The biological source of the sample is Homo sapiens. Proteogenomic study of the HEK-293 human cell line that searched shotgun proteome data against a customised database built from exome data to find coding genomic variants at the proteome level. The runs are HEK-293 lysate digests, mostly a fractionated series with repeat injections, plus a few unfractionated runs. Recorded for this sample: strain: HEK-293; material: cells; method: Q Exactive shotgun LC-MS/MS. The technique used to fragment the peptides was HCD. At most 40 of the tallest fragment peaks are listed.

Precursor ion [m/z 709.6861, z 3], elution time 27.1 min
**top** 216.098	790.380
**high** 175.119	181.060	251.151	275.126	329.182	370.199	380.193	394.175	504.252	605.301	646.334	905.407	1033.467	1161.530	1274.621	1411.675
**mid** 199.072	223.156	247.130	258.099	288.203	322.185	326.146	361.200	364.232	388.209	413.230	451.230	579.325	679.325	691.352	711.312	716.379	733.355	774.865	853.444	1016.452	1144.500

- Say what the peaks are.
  {"175.119": "y1 +R", "504.252": "y5", "605.301": "y6 +T", "733.355": "y7 +Q", "790.380": "y8 +G", "905.407": "y9 +D", "1033.467": "y10 +Q", "1161.530": "y11 +Q", "1274.621": "y12 +L", "1411.675": "y13 +H", "774.865": "y14 2+ +H", "216.098": "b2 +SQ", "329.182": "b3 +I", "579.325": "b5 +LH", "716.379": "b6 +H", "853.444": "b7 +H", "1144.500": "y11-NH3", "199.072": "b2-NH3", "223.156": "internal LH-CO", "247.130": "internal HH-CO", "251.151": "internal LH", "275.126": "internal HH", "364.232": "internal ILH", "388.209": "internal LHH"}

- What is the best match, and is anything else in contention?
  #1 SQILHHHLQQDGQTGSGQR | confident